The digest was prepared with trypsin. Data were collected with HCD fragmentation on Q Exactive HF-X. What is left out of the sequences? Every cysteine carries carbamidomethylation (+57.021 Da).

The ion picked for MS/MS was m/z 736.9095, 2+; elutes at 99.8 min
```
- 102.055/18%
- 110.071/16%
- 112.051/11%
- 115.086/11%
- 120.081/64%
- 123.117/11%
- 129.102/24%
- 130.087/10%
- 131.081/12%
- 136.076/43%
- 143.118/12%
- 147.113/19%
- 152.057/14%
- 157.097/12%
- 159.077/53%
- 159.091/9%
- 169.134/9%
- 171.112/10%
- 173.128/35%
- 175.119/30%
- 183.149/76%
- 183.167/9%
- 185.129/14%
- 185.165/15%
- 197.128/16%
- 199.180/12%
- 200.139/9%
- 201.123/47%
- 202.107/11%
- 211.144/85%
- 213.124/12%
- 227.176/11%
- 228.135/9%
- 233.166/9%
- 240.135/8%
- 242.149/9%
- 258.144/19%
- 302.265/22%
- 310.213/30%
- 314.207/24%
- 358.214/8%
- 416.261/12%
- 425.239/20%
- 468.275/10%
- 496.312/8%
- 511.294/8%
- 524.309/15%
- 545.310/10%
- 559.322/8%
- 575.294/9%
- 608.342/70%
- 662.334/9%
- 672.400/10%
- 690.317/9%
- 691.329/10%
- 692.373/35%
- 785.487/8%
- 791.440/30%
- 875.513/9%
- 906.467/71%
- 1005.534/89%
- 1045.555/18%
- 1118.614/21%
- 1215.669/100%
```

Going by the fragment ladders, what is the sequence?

Taking the precursor at m/z 736.9095 with its charge of 2+, we get a neutral mass of 1471.804 Da.

y series | from C-terminus | start H2O + H+ (19.018):
y1 175.119: +156.101 = R
y? 416.261: +241.142 = maybe L/I + Q; order not shown
y? 545.310: +129.049 = E
y? 692.373: +147.063 = F
y? 791.440: +99.067 = V
y? 906.467: +115.027 = D
y? 1005.534: +99.067 = V
y? 1118.614: +113.080 = L/I
y? 1215.669: +97.055 = P
From the final y ion to the full peptide (MH+): 257.14 = maybe E + K, or R + T; order not shown

Starting from a proton (1.007), the b series reads from the N-terminus:
b2 159.077: +158.070 = maybe A + S, or G + T; order not shown
b3 258.144: +99.067 = V
b5 468.275: +210.131 = maybe L/I + P; order not shown

Partial sequence: [158.070 Da]VPLVDVFE[241.142 Da]R. L = Leu or Ile.

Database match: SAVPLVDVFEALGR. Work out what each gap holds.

SA weighs 158.069, for the gap of 158.070.
ALG weighs 241.143, for the gap of 241.142.
Whole peptide: calculated 1471.803 Da, measured 1471.804.

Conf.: 99%
Fragment matches:
1215.669: y11
1005.534: y9
211.144: int PL
183.149: int PL-CO
906.467: y8
608.342: y11++
120.081: immonium F
159.077: b2
692.373: y6
791.440: y7
175.119: y1
310.213: int VPL
1118.614: y10
425.239: int PLVD
258.144: b3
102.055: immonium E
197.128: int VP
524.309: int PLVDV
185.129: int AL
131.081: a2
416.261: y4
143.118: int AV-CO
171.112: int AV
468.275: b5
545.310: y5
169.134: int VP-CO
242.149: int ALG
240.135: b3-H2O